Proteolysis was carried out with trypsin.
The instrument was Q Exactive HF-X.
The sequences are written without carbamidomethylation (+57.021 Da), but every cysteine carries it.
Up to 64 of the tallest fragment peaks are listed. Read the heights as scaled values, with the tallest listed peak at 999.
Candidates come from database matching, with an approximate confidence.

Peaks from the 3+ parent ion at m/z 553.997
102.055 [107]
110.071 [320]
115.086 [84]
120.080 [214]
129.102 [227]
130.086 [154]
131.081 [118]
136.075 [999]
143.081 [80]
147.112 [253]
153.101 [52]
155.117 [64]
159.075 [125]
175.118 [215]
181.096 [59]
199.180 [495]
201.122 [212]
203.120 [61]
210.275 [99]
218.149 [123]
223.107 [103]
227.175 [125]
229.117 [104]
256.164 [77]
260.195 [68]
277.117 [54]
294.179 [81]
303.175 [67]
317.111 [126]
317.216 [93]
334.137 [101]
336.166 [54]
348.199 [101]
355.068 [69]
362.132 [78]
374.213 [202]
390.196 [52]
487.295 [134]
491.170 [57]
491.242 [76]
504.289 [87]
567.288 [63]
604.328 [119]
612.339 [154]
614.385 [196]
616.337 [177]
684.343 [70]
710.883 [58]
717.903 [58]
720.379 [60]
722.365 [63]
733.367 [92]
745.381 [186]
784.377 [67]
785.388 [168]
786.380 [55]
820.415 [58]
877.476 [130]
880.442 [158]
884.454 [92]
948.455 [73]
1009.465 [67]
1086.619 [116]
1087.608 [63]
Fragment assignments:
ion	m/z
y1 +K	147.112
y2 +A	218.149
y3 +V	317.216
y6 +PSI	614.385
y11	1086.619
y12 2+ +H	612.339
b2 +IL	227.175
y1-H2O	129.102
y1-NH3	130.086
y2-NH3	201.122
a2	199.180
int PLH	348.199
int PLHGV	504.289
imm. H	110.071
Peptide call: ILPLHGVTTNPSIVAK, probability 0.90
Modified residues: none | Formula: C76H130N20O21 | Intensity explained: 32% | Cleavages seen: 7 of 15 | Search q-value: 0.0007 | Neutral mass: 1658.969 Da